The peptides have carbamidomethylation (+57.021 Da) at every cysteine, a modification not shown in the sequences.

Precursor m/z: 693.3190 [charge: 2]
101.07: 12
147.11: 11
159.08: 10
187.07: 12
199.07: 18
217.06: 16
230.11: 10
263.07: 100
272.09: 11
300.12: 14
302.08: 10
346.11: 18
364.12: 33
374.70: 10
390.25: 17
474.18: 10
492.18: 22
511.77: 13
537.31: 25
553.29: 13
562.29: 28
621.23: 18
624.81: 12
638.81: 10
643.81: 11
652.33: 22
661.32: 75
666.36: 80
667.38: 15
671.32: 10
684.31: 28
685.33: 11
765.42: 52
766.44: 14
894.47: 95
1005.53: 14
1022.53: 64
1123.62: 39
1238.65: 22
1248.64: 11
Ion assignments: 147.11 [y1 +K] | 390.25 [y3 +SR] | 537.31 [y4 +F] | 666.36 [y5 +E] | 765.42 [y6 +V] | 894.47 [y7 +E] | 1022.53 [y8 +Q] | 511.77 [y8²⁺] | 562.29 [y9²⁺ +T] | 263.07 [b2 +M[+15.9949]D] | 364.12 [b3 +T] | 492.18 [b4 +Q] | 621.23 [b5 +E] | 374.70 [y6-NH3²⁺] | 553.29 [y9-H2O²⁺] | 199.07 [b2-CH4SO] | 300.12 [b3-CH4SO] | 346.11 [b3-H2O] | 661.32 [parent-CH4SO²⁺] | 684.31 [parent-H2O²⁺] | 230.11 [internal TQ] | 101.07 [immonium Q]
Best candidate: M[+15.9949]DTQEVEFSRK - 99%
Modifications: oxidation on M1
Elemental formula: C57H92N16O22S
Calculated monoisotopic mass: 1384.6293 Da
Organism: Homo sapiens
Measured neutral mass: 1384.623 Da

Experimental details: Material from Homo sapiens was analysed. Proteolytic enzyme: trypsin. Fragmentation method: HCD.